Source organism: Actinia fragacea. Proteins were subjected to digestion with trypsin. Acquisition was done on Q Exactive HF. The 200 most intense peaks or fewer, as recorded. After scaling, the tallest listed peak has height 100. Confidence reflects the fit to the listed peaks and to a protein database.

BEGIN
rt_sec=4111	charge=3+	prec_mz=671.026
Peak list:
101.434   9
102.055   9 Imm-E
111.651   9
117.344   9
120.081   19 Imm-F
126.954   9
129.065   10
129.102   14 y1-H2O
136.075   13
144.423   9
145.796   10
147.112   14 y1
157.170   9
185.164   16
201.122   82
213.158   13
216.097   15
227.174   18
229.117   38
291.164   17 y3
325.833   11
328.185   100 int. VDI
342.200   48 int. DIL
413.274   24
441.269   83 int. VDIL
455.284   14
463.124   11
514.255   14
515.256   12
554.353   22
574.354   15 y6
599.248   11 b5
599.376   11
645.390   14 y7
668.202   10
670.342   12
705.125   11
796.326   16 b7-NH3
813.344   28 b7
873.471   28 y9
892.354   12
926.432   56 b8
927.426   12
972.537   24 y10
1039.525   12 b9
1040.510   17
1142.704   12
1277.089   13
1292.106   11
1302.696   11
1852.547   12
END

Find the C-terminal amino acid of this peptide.
K (lysine).

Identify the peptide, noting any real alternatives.
QEHGFVDILVNNAGILSGK, 99%

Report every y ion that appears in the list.
y1, y3, y6, y7, y9 and y10.

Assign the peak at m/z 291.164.
At m/z 291.164 the ion is y3, which denotes the last 3 residues (SGK), charge 1+.

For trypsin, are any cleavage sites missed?
None were missed.